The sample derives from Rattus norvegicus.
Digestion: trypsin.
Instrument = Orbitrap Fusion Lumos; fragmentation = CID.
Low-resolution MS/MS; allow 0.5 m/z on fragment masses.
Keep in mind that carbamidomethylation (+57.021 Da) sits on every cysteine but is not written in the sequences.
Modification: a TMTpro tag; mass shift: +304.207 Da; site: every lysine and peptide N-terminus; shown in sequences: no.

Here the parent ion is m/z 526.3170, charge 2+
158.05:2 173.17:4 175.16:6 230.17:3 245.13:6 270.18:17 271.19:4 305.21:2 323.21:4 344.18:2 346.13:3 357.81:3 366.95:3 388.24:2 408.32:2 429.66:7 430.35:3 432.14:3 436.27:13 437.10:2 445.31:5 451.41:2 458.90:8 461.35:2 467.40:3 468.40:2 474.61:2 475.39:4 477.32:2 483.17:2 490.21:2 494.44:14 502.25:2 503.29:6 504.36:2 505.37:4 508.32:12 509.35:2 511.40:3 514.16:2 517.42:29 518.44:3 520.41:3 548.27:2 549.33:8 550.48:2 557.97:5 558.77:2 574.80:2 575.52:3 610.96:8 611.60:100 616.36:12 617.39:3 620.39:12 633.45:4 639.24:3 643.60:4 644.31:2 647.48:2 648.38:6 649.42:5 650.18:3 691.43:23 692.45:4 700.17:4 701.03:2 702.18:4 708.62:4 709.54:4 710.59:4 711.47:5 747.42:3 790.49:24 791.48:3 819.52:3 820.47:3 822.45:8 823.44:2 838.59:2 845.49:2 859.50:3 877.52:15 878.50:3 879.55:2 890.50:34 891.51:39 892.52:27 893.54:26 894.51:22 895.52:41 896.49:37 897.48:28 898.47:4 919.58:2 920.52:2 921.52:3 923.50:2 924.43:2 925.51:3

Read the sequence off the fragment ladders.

At charge 2+, a precursor m/z of 526.3170 gives a neutral mass of 1050.619 Da.

The y ions, taken from the C-terminus, build up from water plus a proton (19.018):
y1 175.16: +156.14 = R
y ion 503.29: +328.13 = residues not identified by this step
y ion 616.36: +113.07 = L/I
Gap from the last y ion to MH+: 435.27 = M with the terminal +304.21

The b series is read from the N-terminus and starts from a proton (1.007):
b1 436.27: +435.26 = M with the terminal +304.21
b2 549.33: +113.06 = L/I
b3 620.39: +71.06 = A
b4 691.43: +71.04 = A
b5 790.49: +99.06 = V
b6 877.52: +87.03 = S
MH+ - H2O - last b ion: 156.10 = R

MLAAVSR, calculated mass 1050.618 Da, is the peptide that was matched. Telling L from I takes more than these masses.

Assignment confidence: high, 99%
Annotated peaks:
* 175.16 = y1
* 245.13 = y2-17
* 344.18 = y3-17
* 436.27 = b1
* 437.10 = b1 iso1
* 503.29 = y5
* 504.36 = y5 iso1
* 517.42 = precursor-18^2+
* 549.33 = b2
* 550.48 = b2 iso1
* 616.36 = y6
* 617.39 = y6 iso1
* 620.39 = b3
* 691.43 = b4
* 692.45 = b4 iso1
* 790.49 = b5
* 791.48 = b5 iso1
* 859.50 = b6-18
* 877.52 = b6
* 878.50 = b6 iso1